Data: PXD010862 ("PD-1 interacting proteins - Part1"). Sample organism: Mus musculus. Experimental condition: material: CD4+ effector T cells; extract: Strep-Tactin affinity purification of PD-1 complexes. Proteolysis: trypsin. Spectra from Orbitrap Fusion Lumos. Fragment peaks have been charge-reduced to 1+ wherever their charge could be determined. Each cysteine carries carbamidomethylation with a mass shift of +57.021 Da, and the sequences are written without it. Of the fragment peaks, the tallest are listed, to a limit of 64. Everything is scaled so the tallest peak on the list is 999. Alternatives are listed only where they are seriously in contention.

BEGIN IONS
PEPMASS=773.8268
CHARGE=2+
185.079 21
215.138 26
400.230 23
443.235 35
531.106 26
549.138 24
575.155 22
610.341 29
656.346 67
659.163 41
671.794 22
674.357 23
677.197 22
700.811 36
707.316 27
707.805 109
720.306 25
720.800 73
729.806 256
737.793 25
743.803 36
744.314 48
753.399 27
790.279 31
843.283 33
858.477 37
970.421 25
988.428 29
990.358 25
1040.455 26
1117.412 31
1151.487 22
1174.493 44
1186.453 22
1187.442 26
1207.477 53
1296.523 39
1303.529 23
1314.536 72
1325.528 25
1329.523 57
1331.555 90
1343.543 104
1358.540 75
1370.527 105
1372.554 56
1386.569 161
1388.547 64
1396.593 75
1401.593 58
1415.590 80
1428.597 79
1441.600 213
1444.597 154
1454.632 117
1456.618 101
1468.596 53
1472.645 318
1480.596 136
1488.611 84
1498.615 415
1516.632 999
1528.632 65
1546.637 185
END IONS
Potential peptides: {"SQYEQLAEQNRK with an iron(III) ion in place of three protons (+52.911 Da) (unlocalised)": 0.35}
Observed mass: 1545.639 Da
Fragment matches: 674.357 -> y5+ | 858.477 -> y7+ | 1331.555 -> y10+ | 400.230 -> y3-NH3+ | 656.346 -> y5-H2O+ | 1151.487 -> y9-NH3+ | 1314.536 -> y10-NH3+ | 1441.600 -> y11-H2O+ | 1546.637 -> p+